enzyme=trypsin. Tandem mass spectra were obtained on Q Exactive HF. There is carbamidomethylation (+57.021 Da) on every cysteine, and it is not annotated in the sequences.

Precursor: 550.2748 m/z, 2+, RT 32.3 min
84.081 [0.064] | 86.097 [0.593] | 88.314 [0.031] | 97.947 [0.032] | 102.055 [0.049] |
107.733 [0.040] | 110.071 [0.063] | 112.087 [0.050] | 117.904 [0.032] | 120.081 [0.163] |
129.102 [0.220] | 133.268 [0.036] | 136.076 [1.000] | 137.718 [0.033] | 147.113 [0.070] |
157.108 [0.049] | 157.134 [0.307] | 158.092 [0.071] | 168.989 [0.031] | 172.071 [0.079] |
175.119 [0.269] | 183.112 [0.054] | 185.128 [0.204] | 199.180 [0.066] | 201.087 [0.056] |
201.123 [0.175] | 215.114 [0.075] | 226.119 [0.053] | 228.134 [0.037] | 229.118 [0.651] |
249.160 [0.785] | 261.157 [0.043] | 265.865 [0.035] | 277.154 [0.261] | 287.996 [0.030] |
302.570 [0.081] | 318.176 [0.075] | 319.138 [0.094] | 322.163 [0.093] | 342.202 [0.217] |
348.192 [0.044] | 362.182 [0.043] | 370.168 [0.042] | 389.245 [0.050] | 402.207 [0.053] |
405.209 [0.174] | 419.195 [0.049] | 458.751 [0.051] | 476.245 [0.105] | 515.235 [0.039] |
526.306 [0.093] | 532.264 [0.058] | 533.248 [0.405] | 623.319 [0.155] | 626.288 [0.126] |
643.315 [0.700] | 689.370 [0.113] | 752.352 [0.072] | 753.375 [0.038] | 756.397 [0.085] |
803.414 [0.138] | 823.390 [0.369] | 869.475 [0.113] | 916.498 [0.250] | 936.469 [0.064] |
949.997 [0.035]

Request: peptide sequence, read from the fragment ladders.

The precursor m/z of 550.2748 at charge 2+ translates to a neutral mass of 1098.535 Da.

y series, C-terminal end first, starting from the mass of water plus a proton (19.018):
y1 147.113: +128.095 = K
y2 261.157: +114.044 = N
y3 318.176: +57.019 = G
y4 405.209: +87.033 = S
y5 476.245: +71.036 = A
y6 623.319: +147.074 = F
y7 752.352: +129.033 = E
y8 823.390: +71.038 = A
y9 936.469: +113.079 = L/I
The gap from the last y ion to the whole peptide (MH+) is 163.07, which corresponds to Y

Reading from the N-terminal end, the b series starts at a proton (1.007):
b2 277.154: +276.147 = a gap (could be L/I + Y, in either order)
b3 348.192: +71.038 = A

With a calculated mass of 1098.535 Da, YLAEFASGNK is the matched peptide. Caveat: nothing in these steps tells L from I.

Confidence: secure
Annotation: 84.081 immonium K-NH3 | 86.097 immonium L/I | 102.055 immonium E | 120.081 immonium F | 129.102 y1-H2O | 136.076 immonium Y | 147.113 y1 | 172.071 internal GN | 201.087 internal AE | 249.160 a2 | 261.157 y2 | 277.154 b2 | 318.176 y3 | 348.192 b3 | 405.209 y4 | 419.195 internal AEFA | 476.245 y5 | 623.319 y6 | 752.352 y7 | 823.390 y8 | 936.469 y9
Probably co-isolated: AILNYHLTR/2 at m/z 550.81, with 175.119 y1 | 185.128 b2 | 526.306 y4 | 689.370 y5 | 803.414 y6 | 916.498 y7